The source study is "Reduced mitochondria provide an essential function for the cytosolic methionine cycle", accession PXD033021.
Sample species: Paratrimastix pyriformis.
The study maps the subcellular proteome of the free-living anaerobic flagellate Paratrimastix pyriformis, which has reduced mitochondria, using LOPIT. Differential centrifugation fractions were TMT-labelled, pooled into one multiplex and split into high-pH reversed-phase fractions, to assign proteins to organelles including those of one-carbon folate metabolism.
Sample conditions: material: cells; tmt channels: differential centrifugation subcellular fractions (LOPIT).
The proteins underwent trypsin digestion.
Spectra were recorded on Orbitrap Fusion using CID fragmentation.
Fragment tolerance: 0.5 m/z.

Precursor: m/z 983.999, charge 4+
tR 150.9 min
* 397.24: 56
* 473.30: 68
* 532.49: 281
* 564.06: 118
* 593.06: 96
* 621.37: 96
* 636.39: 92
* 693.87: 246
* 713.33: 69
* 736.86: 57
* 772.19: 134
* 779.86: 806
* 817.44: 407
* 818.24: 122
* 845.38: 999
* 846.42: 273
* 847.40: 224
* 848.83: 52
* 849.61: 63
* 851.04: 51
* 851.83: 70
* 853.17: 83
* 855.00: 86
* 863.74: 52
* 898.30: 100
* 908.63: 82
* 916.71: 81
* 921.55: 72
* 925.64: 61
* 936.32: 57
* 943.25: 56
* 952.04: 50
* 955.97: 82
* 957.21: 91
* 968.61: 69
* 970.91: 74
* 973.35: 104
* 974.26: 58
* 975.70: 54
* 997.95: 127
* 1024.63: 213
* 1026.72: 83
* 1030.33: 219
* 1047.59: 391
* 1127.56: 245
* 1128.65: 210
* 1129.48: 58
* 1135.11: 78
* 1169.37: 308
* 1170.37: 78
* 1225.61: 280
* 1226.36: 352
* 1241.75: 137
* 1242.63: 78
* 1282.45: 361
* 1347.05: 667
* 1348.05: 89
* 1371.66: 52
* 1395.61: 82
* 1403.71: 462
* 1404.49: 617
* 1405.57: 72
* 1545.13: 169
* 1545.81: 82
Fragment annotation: y7 (845.38); b19++ (1347.05); b20++ (1403.71); b14++ (1047.59); b18++ (1282.45); b16++ (1169.37); y4 (532.49); b17++ (1225.61); y7 isotope (846.42); b8++ (693.87); y10 (1127.56); y9 (1030.33); y10 isotope (1128.65); b23++ (1545.13); y11 (1241.75); b10++ (772.19); b13++ (997.95); y8 (973.35); b6++ (593.06); y11++ (621.37); b7++ (636.39); b12++ (916.71); y11 isotope (1242.63); y8 isotope (974.26); y15++ (863.74)
Likeliest peptide: (+229.16)-K(+229.16)FYSTVSN(+0.98)GVC(+57.02)EYVNEILENPGQPSEPLFR, probability 0.95
Formula: C171[13C]8H272N40[15N]2O55S | Theoretical neutral mass: 3931.9708 Da | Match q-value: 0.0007 | Source protein: F/Y-rich N-terminus family protein (PAPYR_6236, A0ABQ8UIT3) | Measured neutral mass: 3931.967 Da